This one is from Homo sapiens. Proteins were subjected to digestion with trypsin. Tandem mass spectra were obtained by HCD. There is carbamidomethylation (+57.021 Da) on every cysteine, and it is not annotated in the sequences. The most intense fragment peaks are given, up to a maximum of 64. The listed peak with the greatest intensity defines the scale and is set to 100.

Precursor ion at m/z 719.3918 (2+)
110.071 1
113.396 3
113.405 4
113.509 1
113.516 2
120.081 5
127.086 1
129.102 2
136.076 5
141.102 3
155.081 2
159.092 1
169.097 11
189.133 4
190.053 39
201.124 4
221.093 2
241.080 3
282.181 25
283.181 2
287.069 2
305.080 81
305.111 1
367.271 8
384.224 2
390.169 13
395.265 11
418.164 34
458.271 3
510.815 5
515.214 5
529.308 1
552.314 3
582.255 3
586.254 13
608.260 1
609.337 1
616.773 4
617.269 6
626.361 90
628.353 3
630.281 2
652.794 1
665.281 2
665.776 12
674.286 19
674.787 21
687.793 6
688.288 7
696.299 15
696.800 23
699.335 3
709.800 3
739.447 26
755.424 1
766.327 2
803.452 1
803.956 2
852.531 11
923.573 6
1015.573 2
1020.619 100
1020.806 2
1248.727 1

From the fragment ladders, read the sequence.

The precursor appears at m/z 719.3918 with charge 2+; its neutral mass is 1436.769 Da.

y ions in order from the C-terminus, measured from water plus a proton (19.018):
y 189.133: +170.115 = possibly A + V, or G + L/I
y 458.271: +269.138 = an unread stretch
y 529.308: +71.037 = A
y 626.361: +97.053 = P
y 739.447: +113.086 = L/I
y 852.531: +113.084 = L/I
y 923.573: +71.042 = A
y 1020.619: +97.046 = P
y 1248.727: +228.108 = possibly D + L/I, or E + V, or M + P
Going from the last y ion to the whole peptide (MH+): 189.05 = M(+15.99) with the terminal +42.01

From a start of one proton (1.007), the b ions read from the N-terminal end:
b1 190.053: +189.046 = M(+15.99) with the terminal +42.01
b2 305.080: +115.027 = D
b3 418.164: +113.084 = L/I
b4 515.214: +97.050 = P
b5 586.254: +71.040 = A
b6 699.335: +113.081 = L/I

What the steps support is (ac)-M(ox)DLPALLPA(269.138 Da)(170.115 Da); they leave the rest open. L = Leu or Ile.

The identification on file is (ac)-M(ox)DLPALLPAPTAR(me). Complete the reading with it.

269.138 Da is PTA, whose residues add up to 269.138.
170.115 Da is R(me), whose residues add up to 170.117.
Calculated mass 1436.770 Da; observed 1436.769 Da.

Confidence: 99%
Peak assignments: 141.102 = PA-CO internal | 169.097 = PA internal | 189.133 = y1 | 190.053 = b1 | 241.080 = b2-CH4SO | 282.181 = LPA internal | 287.069 = b2-H2O | 305.080 = b2 | 390.169 = a3 | 395.265 = LPAL internal | 418.164 = b3 | 458.271 = y4 | 510.815 = y10++ | 515.214 = b4 | 529.308 = y5 | 586.254 = b5 | 609.337 = y6-NH3 | 626.361 = y6 | 699.335 = b6 | 739.447 = y7 | 852.531 = y8 | 923.573 = y9 | 1020.619 = y10 | 1248.727 = y12